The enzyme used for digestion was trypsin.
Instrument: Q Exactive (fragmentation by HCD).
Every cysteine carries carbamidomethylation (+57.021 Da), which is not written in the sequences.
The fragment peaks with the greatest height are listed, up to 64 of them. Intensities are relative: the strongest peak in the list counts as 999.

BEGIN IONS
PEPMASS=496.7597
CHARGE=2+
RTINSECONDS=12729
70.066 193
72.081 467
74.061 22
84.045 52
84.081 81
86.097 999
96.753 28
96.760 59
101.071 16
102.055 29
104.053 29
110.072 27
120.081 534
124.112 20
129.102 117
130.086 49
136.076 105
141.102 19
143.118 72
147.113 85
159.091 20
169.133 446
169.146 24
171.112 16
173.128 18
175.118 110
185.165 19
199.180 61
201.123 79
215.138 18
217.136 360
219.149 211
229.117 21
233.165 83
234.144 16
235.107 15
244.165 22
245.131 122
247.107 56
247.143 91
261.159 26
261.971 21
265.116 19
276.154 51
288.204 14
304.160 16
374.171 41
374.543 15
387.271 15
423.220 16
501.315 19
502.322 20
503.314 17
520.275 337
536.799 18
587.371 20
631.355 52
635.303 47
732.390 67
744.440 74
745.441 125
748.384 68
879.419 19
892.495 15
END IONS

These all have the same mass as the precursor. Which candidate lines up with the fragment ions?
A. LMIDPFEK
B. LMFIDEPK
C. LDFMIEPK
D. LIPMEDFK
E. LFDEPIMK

Final answer: A, LMIDPFEK.

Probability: 0.98
Peak labels: Imm-P 70.066; Imm-E-H2O 84.045; Imm-K-NH3 84.081; Imm-L/I 86.097; Imm-E 102.055; Imm-M 104.053; Imm-F 120.081; y1-H2O 129.102; y1-NH3 130.086; y1 147.113; int(ID-CO) 201.123; a2 217.136; int(ID) 229.117; b2 245.131; y2 276.154; int(PFE) 374.171; y3 423.220; y4 520.275; y5 635.303; y6 748.384; y7 879.419